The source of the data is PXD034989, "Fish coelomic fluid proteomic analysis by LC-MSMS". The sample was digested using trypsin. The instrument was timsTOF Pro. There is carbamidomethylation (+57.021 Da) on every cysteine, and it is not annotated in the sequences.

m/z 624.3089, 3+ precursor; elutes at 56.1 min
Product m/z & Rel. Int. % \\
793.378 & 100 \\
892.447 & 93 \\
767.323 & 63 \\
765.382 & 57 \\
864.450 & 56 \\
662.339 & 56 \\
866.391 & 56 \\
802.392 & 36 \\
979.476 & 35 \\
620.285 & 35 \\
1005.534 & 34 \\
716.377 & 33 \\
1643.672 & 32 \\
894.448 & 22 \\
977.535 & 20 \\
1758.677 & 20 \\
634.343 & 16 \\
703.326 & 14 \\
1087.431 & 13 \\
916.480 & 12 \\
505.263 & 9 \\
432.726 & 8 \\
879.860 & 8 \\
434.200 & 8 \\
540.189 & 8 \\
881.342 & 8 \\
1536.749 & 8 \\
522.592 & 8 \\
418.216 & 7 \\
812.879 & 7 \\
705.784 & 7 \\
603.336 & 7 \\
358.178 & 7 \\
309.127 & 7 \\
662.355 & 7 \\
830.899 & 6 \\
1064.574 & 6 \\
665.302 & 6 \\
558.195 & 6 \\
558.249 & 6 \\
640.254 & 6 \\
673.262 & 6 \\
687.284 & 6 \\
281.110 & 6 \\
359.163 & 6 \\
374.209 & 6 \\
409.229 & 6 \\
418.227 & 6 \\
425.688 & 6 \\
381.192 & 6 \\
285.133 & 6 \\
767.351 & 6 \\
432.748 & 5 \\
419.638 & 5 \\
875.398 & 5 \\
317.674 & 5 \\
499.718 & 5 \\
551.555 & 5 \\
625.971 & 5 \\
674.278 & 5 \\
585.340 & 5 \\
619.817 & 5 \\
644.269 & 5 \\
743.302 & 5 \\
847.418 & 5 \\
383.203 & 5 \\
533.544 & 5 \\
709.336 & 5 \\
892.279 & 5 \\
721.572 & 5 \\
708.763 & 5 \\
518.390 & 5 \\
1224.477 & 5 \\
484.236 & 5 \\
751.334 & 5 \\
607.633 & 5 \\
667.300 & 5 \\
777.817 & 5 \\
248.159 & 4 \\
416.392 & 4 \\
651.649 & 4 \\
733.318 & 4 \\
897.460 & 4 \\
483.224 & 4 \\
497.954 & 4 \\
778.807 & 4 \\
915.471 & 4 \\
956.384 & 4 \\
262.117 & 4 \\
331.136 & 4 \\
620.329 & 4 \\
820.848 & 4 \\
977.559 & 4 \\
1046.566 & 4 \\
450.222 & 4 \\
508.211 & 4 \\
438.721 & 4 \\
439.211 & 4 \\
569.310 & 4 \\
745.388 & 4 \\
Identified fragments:
y2 +TK: 248.159
y4 +QE: 505.263
y5 +D: 620.285
y6 +M[Oxidation]: 767.323
y7 +V: 866.391
y8 +I: 979.476
b2 +FN: 262.117
b3 +R: 418.216
b5 +PF: 662.339
b6 +M: 793.378
b7 +V: 892.447
b8 +I: 1005.534
y6-CH4SO: 703.326
y7-CH4SO: 802.392
y8-CH4SO: 915.471
a5: 634.343
a6: 765.382
a7: 864.450
a8: 977.535
Potential peptides:
* FNRPFMVIVM[Oxidation]DQETK: secure, 99%
Formula: C83H131N21O24S2
Calculated monoisotopic mass: 1869.9117 Da
Intensity explained: 57%
Bond coverage: 10 of 14
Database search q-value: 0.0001
Measured neutral mass: 1869.905 Da